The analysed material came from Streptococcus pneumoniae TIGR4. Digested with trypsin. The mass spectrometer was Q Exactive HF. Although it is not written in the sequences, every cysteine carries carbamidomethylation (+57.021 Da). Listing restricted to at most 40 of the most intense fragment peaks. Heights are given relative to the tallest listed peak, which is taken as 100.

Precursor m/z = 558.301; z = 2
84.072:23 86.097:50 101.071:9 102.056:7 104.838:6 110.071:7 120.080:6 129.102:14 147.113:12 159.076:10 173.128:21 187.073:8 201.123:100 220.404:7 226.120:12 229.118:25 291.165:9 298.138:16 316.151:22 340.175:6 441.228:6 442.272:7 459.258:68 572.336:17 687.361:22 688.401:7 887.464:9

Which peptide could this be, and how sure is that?
DLSIDIPAGSK
Posterior probability: 99%
Other contenders: none close

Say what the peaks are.
147.113 is y1; 291.165 is y3; 459.258 is y5; 572.336 is y6; 687.361 is y7; 229.118 is b2; 316.151 is b3; 129.102 is y1-H2O; 298.138 is b3-H2O; 201.123 is a2; 226.120 is int. PAG; 86.097 is immonium L/I

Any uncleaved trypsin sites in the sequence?
The peptide contains none.

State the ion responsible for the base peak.
At m/z 201.123: a2, corresponding to the first 2 residues (DL), charge 1+, minus CO.